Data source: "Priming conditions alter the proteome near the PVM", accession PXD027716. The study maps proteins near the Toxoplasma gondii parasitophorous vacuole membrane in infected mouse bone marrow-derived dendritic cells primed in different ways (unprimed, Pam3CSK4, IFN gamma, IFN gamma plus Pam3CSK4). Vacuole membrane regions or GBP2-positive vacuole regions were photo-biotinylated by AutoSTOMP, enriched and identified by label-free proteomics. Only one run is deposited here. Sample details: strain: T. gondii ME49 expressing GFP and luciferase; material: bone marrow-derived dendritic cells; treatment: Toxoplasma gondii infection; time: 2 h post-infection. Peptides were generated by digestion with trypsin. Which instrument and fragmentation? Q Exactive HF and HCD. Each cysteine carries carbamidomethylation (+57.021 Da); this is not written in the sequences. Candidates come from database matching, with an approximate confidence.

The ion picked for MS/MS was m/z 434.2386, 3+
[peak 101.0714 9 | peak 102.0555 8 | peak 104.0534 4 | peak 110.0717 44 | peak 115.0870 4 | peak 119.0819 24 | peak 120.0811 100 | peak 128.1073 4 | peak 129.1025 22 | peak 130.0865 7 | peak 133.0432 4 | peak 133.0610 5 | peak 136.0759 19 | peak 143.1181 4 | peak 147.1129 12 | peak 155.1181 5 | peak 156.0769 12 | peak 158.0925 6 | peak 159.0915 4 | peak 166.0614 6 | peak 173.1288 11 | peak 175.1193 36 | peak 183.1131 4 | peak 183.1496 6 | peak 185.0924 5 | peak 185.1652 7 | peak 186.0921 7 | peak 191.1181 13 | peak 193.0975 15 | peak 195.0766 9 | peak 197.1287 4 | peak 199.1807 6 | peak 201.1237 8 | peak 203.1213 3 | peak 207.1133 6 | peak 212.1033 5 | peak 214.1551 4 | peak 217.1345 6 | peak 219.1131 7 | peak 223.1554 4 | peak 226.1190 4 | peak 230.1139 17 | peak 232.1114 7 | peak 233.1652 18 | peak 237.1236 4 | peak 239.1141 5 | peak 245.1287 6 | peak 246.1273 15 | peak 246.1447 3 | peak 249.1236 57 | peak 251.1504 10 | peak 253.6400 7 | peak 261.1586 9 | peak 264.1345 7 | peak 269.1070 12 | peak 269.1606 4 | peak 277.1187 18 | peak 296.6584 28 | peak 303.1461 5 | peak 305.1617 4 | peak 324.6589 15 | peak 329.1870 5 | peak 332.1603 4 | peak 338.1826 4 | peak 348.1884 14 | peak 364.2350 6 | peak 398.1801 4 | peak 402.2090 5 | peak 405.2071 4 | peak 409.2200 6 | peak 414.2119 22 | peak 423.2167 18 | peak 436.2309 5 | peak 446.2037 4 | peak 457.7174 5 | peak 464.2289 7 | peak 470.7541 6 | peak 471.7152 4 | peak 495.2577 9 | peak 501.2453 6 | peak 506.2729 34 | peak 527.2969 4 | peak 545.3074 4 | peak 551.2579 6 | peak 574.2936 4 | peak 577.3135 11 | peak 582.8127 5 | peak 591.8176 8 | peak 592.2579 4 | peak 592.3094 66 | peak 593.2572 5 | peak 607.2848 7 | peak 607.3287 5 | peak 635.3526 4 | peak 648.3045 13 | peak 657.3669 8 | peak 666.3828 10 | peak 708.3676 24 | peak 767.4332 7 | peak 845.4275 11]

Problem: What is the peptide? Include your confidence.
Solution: {"TQIIHTTPSFR": "99%"}

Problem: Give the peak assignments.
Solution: 175.12 is y(1) +R; 409.22 is y(3) +SF; 506.27 is y(4) +P; 253.64 is y(4) 2+; 708.37 is y(6) +TT; 845.43 is y(7) +H; 423.22 is y(7) 2+; 230.11 is b(2) +TQ; 158.09 is y(1)-NH3; 305.16 is y(2)-NH3; 245.13 is y(4)-NH3 2+; 414.21 is y(7)-H2O 2+; 470.75 is y(8)-H2O 2+; 527.30 is y(9)-H2O 2+; 591.82 is y(10)-NH3 2+; 212.10 is b(2)-H2O; 332.16 is PSF internal; 364.24 is IIH internal; 101.07 is imm(Q); 110.07 is imm(H); 120.08 is imm(F)

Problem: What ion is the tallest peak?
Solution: The ion observed at m/z 120.0811 is imm(F). It represents the immonium ion of phenylalanine.

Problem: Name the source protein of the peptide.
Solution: Ankyrin repeat domain-containing protein SOWAHC (Sowahc, Q8C0J6), residues 464 to 474.